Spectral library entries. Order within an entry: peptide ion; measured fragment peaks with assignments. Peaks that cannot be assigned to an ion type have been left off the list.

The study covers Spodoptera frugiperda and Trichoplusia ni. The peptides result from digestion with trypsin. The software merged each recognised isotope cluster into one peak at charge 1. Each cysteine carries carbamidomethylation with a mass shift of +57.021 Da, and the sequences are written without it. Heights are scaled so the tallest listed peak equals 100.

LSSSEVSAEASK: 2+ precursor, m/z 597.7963
129.102 36 y1-18
130.086 16 y1-17
147.076 16 SS-28 internal
147.113 28 y1
157.061 19 SS-18 internal
159.077 14 SA internal
173.129 86 a2
175.072 19 SS internal
183.113 38 b2-18
199.071 11 SE-18 internal
201.087 10 AE internal
201.123 56 b2
217.082 17 SE internal
234.145 36 y2
270.145 24 b3-18
286.103 34 SSE-18 internal
288.119 16 SAE internal
304.114 12 SSE internal
305.182 50 y3
359.155 16 SAEA internal
416.214 11 y4-18
434.225 27 y4
505.262 29 y5
592.294 100 y6
691.363 71 y7
802.395 9 y8-18
820.405 30 y8
907.437 30 y9
976.459 10 y10-18
994.469 53 y10
1081.501 39 y11
Confidence: near certain, 99%